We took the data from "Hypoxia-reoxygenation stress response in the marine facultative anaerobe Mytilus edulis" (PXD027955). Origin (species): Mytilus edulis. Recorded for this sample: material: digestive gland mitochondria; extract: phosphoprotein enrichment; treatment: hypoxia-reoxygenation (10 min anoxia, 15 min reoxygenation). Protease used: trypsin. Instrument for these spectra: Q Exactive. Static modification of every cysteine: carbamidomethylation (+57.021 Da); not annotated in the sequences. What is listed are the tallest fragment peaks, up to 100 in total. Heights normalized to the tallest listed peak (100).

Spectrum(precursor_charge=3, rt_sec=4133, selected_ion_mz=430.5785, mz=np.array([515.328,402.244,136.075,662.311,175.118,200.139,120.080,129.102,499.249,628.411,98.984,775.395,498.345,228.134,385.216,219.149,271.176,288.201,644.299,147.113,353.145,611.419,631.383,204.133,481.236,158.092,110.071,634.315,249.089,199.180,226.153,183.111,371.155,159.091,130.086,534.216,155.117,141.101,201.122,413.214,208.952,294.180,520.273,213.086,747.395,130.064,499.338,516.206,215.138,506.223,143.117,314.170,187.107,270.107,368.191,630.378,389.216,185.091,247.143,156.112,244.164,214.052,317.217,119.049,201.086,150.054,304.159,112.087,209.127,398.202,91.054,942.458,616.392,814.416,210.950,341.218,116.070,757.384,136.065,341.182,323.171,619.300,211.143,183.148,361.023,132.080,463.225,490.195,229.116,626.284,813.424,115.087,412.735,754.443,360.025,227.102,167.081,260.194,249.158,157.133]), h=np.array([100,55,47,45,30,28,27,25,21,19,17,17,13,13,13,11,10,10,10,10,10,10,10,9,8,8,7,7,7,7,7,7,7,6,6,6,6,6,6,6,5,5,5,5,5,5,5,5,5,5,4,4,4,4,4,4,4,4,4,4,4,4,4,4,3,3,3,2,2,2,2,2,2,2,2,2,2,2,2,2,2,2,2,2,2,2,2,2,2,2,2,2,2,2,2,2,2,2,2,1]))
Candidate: KPDGTYIINLR (confident, 99%)
PTMs: none
Formula: C58H96N16O17
Theoretical neutral mass: 1288.7139 Da
Intensity explained: 58%
Taxon: Mytilus edulis
Observed mass: 1288.714 Da
Fragment assignments: 515.33 -> y4+, 402.24 -> y3+, 136.08 -> Imm-Y, 662.31 -> b6+, 175.12 -> y1+, 200.14 -> int. IN-CO, 499.25 -> b5+, 628.41 -> y5+, 775.40 -> b7+, 228.13 -> int. IN, 385.22 -> y3-NH3+, 271.18 -> y2-NH3+, 288.20 -> y2+, 644.30 -> b6-H2O+, 481.24 -> b5-H2O+, 158.09 -> y1-NH3+, 634.32 -> a6+, 226.15 -> b2+, 371.16 -> int. PDGT, 534.22 -> int. PDGTY, 213.09 -> int. PD, 270.11 -> int. PDG, 185.09 -> int. PD-CO, 112.09 -> Imm-R-NH3, 209.13 -> b2-NH3+, 398.20 -> b4+, 341.22 -> int. IIN, 757.38 -> b7-H2O+, 341.18 -> b3+, 323.17 -> b3-H2O+